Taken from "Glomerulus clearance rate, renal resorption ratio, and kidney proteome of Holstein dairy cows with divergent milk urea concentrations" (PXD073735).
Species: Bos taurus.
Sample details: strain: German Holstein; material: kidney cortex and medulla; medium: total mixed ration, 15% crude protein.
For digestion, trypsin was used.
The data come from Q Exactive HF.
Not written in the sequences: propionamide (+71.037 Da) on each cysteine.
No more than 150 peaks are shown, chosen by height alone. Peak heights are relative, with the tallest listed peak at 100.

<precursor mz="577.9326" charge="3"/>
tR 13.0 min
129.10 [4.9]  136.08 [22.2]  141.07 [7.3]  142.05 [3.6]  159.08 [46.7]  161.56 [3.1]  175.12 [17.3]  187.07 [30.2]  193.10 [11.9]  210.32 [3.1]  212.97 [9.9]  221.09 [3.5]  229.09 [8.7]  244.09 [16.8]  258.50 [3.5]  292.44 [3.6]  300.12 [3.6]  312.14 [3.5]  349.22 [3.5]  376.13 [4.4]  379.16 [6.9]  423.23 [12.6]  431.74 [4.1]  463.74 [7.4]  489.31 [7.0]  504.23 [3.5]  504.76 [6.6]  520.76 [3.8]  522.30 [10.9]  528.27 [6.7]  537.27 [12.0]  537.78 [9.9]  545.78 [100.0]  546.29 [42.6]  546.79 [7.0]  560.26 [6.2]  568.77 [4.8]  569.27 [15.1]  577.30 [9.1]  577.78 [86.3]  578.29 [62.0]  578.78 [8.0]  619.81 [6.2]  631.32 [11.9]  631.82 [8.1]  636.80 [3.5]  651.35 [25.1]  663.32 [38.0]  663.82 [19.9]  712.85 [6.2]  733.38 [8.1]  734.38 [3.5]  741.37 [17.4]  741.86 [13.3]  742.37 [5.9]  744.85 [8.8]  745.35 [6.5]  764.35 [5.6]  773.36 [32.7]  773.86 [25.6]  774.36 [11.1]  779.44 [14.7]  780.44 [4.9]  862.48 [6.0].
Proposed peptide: DAGYSTEM(ox)KEDSVKR (0.99)
Modifications: oxidation on M8; Molecular formula: C70H114N20O29S
Fragment ions: immonium Y 136.08 | a2+ 159.08 | y1+ 175.12 | b2+ 187.07 | int GY-CO 193.10 | int GY 221.09 | b3+ 244.09 | int AGYS 379.16 | y4+ 489.31 | y8++ 504.76 | y9++ 569.27 | y10++ 619.81 | y11-CH4SO++ 631.32 | y11-CH4SO++ isotope 631.82 | y11++ 663.32 | y11++ isotope 663.82 | y12-CH4SO++ 712.85 | y6+ 733.38 | y13-CH4SO++ 741.37 | y13-CH4SO++ isotope 741.86 | y13-CH4SO++ 2nd isotope 742.37 | y12++ 744.85 | y12++ isotope 745.35 | y13-H2O++ 764.35 | y13++ 773.36 | y13++ isotope 773.86 | y13++ 2nd isotope 774.36